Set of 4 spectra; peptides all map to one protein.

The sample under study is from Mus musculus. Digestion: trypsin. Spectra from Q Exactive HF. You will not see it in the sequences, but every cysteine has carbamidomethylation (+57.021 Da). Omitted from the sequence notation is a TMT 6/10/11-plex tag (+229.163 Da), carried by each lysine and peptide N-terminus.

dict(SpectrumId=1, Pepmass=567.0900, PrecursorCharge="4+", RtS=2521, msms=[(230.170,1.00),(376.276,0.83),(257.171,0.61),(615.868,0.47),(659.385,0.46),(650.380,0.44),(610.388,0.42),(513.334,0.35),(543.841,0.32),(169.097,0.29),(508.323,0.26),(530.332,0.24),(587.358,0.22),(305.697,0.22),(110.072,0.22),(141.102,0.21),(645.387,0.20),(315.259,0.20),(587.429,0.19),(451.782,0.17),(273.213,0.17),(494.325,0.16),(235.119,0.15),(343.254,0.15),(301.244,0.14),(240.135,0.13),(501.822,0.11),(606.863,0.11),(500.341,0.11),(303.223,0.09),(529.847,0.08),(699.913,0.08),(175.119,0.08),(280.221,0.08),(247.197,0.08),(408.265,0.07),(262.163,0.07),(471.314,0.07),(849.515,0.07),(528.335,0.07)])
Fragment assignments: 110.07 = imm(H); 141.10 = internal PA-CO; 169.10 = internal PA; 230.17 = tag ion; 235.12 = internal PH; 240.14 = internal PAA; 257.17 = y(2)++; 305.70 = y(3)++; 376.28 = y(1); 408.27 = b(3)++; 451.78 = b(4)++; 508.32 = b(5)++; 513.33 = y(2); 543.84 = b(6)++; 587.36 = b(7)++; 587.43 = b(1); 606.86 = b(8)-H2O++; 610.39 = y(3); 615.87 = b(8)++; 650.38 = b(9)-H2O++; 659.39 = b(9)++; 699.91 = b(10)-H2O++; 849.52 = y(6)
Candidate: KPMSLASGSVPAAPHK (prob. 99%)

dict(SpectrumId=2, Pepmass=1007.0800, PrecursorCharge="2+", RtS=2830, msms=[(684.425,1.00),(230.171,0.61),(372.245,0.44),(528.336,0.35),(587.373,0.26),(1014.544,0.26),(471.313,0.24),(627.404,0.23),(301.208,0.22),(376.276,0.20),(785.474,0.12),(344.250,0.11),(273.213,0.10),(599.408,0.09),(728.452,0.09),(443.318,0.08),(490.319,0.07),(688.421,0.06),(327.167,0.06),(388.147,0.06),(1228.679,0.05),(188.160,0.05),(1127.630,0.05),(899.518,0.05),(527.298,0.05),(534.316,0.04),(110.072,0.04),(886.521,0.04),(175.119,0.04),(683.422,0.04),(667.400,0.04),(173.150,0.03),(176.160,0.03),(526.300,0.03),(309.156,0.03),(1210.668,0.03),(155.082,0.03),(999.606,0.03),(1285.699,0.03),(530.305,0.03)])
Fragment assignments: 230.17 = tag ion; 273.21 = a(1); 301.21 = b(1); 309.16 = internal PPN; 344.25 = a(2); 372.25 = b(2); 376.28 = y(1); 388.15 = internal TGND; 443.32 = a(3); 471.31 = b(3); 490.32 = y(2); 528.34 = b(4); 587.37 = y(3); 599.41 = a(5); 627.40 = b(5); 667.40 = y(4)-NH3; 684.43 = y(4); 728.45 = b(6); 785.47 = b(7); 886.52 = y(6); 899.52 = b(8); 999.61 = y(7); 1014.54 = b(9); 1127.63 = b(10); 1210.67 = b(11)-H2O; 1228.68 = b(11); 1285.70 = y(10)
Candidate: AAVGVTGNDITTPPNK (prob. 99%)

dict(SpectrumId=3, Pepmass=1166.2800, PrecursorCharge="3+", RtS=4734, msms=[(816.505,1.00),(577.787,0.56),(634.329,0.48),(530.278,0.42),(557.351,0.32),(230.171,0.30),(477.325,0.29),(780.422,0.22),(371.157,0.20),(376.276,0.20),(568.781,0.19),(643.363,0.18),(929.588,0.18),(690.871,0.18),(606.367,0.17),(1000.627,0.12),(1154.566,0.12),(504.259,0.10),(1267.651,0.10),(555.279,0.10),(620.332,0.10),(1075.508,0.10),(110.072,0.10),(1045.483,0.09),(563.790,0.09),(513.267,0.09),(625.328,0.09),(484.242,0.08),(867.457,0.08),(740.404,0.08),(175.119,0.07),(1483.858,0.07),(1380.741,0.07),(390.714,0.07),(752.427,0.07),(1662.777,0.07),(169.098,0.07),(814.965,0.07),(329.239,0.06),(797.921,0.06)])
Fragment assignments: 110.07 = imm(H); 169.10 = internal AP; 230.17 = tag ion; 371.16 = internal PASD; 376.28 = y(1); 390.71 = b(5)++; 477.33 = y(2); 484.24 = internal PASDL; 504.26 = b(8)-H2O++; 513.27 = b(8)++; 530.28 = b(3); 555.28 = internal PASDLA; 568.78 = b(9)-H2O++; 577.79 = b(9)++; 606.37 = y(3); 625.33 = b(10)-H2O++; 634.33 = b(10)++; 643.36 = b(4); 690.87 = b(11)++; 740.40 = b(12)++; 752.43 = a(5); 780.42 = b(5); 797.92 = b(13)++; 816.51 = y(5); 867.46 = b(6); 929.59 = y(6); 1000.63 = y(7); 1154.57 = b(9); 1267.65 = b(10); 1380.74 = b(11); 1483.86 = y(12)
Candidate: NADLHSGTELIVDNSM[Oxidation]APASDLALPLETK (prob. 99%)

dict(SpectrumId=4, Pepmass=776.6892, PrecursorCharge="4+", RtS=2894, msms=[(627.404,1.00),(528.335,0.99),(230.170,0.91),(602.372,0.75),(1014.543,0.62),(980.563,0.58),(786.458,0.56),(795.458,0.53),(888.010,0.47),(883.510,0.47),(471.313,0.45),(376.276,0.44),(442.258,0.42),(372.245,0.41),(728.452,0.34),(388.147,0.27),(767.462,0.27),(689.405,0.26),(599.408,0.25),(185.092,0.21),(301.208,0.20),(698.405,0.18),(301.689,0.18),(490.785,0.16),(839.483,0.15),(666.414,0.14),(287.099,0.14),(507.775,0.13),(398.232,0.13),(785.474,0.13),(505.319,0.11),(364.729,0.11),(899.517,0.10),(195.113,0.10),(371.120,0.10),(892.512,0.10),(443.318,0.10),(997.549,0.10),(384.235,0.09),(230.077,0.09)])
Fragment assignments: 185.09 = internal PS; 195.11 = internal PP; 230.08 = internal ND; 230.17 = tag ion; 287.10 = internal GND; 301.21 = b(1); 301.69 = y(3)++; 372.25 = b(2); 376.28 = y(1); 388.15 = internal TGND; 442.26 = y(6)++; 443.32 = a(3); 471.31 = b(3); 490.79 = y(7)++; 505.32 = y(2); 528.34 = b(4); 599.41 = a(5); 602.37 = y(3); 627.40 = b(5); 666.41 = internal PPNK; 689.41 = y(4); 698.41 = internal PNKE; 728.45 = b(6); 767.46 = b(7)-H2O; 785.47 = b(7); 786.46 = y(5); 795.46 = internal PPNKE; 839.48 = y(11)++; 883.51 = y(6); 888.01 = y(12)++; 892.51 = internal PPNKEP; 899.52 = b(8); 980.56 = y(7); 1014.54 = b(9)
Candidate: AAVGVTGNDITTPPNKEPPPSPEK (prob. 99%)

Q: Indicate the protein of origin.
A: Microtubule-associated protein 4 (Map4, P27546).

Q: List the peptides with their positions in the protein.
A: NADLHSGTELIVDNSMAPASDLALPLETK (529-557), AAVGVTGNDITTPPNK (647-662), AAVGVTGNDITTPPNKEPPPSPEK (647-670), KPMSLASGSVPAAPHK (710-725).

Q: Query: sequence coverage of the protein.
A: 6%, that is 69 of 1125 residues.